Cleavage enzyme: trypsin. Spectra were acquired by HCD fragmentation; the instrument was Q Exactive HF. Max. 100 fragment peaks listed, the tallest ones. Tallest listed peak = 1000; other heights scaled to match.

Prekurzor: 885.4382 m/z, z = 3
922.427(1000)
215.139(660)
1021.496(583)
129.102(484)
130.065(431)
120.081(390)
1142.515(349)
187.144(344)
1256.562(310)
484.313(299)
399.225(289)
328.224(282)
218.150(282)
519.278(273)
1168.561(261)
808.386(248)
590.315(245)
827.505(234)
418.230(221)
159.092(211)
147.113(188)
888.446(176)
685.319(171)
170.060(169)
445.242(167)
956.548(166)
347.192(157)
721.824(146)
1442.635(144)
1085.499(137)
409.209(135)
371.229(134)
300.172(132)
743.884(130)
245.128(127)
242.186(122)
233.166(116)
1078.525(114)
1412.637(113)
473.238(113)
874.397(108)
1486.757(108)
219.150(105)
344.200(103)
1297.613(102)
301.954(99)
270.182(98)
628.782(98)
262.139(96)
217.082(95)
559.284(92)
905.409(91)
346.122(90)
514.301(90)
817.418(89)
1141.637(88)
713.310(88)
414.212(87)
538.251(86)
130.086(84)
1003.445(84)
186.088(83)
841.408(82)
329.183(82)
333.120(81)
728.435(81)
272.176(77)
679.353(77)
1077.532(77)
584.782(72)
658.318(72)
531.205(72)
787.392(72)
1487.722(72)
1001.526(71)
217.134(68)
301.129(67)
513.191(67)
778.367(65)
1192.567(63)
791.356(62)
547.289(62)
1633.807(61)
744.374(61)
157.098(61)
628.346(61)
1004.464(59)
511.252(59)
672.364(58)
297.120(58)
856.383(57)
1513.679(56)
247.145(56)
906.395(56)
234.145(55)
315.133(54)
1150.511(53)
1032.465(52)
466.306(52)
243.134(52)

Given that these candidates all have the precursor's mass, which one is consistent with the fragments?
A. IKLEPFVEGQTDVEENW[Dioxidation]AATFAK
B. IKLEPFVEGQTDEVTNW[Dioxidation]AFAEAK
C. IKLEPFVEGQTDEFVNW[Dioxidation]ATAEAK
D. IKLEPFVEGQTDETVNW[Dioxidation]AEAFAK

C, IKLEPFVEGQTDEFVNW[Dioxidation]ATAEAK. Matches (b and y ions) = 13 for A, 19 for B, 27 for C and 17 for D.

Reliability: probable, 90%
Interpreted peaks: Imm-F = 120.081 | y1-H2O+ = 129.102 | y1-NH3+ = 130.086 | y1+ = 147.113 | Imm-W = 159.092 | internal GQ = 186.088 | internal LE-CO = 215.139 | internal TD = 217.082 | internal PF-CO = 217.134 | y2+ = 218.150 | internal FV-CO = 219.150 | b4-NH3++ = 234.145 | b2+ = 242.186 | internal LE = 243.134 | internal PF = 245.128 | internal FV = 247.145 | internal EGQ-H2O = 297.120 | internal EGQ = 315.133 | y3-H2O+ = 329.183 | internal NW[Dioxidation] = 333.120 | internal PFV = 344.200 | internal TDE = 346.122 | y3+ = 347.192 | internal KLE = 371.229 | y4+ = 418.230 | b4-H2O+ = 466.306 | internal EPFV = 473.238 | b4+ = 484.313 | y9++ = 511.252 | y5+ = 519.278 | y10++ = 584.782 | y6+ = 590.315 | internal PFVEGQ = 658.318 | b12++ = 679.353 | b6+ = 728.435 | b13++ = 743.884 | y7-NH3+ = 791.356 | y7+ = 808.386 | b14++ = 817.418 | b7+ = 827.505 | y8-NH3+ = 905.409 | y8+ = 922.427 | b8+ = 956.548 | y9-NH3+ = 1004.464 | y9+ = 1021.496 | b10+ = 1141.637 | y20++ = 1150.511 | y10+ = 1168.561 | y11+ = 1297.613 | y12+ = 1412.637 | b13+ = 1486.757 | y13+ = 1513.679 | b14+ = 1633.807